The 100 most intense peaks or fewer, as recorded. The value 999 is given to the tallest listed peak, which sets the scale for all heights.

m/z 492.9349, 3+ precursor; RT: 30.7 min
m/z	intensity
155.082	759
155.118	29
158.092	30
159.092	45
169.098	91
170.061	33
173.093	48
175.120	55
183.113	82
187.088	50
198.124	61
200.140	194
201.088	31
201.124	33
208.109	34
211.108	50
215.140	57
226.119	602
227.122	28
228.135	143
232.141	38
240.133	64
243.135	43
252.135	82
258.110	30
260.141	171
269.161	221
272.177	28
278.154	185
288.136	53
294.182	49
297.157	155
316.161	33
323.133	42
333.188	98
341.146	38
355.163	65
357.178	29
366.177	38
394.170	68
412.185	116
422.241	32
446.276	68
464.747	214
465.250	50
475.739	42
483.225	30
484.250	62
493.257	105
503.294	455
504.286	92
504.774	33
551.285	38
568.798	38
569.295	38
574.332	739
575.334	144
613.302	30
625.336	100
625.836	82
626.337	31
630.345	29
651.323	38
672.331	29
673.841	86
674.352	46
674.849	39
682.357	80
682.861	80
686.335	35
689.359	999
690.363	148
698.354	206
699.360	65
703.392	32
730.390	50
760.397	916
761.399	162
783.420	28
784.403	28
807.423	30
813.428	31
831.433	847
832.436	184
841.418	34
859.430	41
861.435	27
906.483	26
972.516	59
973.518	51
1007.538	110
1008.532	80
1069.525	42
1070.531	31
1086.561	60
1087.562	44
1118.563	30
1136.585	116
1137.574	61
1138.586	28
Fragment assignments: 278.15 -> y(2); 651.32 -> y(5); 807.42 -> y(6); 906.48 -> y(7); 1007.54 -> y(8); 1136.59 -> y(9); 568.80 -> y(9)^2; 625.34 -> y(10)^2; 682.36 -> y(11)^2; 228.14 -> b(2); 1118.56 -> y(9)-H2O; 673.84 -> y(11)-NH3^2; 211.11 -> b(2)-NH3; 200.14 -> a(2); 569.30 -> y(9)^2 isotope; 625.84 -> y(10)^2 isotope; 626.34 -> y(10)^2 2nd isotope; 682.86 -> y(11)^2 isotope
Assignment: INLETVRPFEMK
Conf.: 90%
Alternative assignments: -
Mods: none; Molecular formula: C66H109N17O19S; Precursor error: +1.5 ppm; Bonds covered: 8 of 11; Order not fixed by the main ion series: P8-E10, M11-K12

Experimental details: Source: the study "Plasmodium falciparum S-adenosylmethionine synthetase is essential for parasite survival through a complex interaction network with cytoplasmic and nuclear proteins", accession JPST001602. The sample: organism: Plasmodium falciparum; strain: NF54; extract: streptavidin pull-down of biotinylated proteins; method: nanoLC-MS/MS Orbitrap Exploris 480 DDA positive mode. Digestion of the proteins employed trypsin. The fragments were produced by HCD.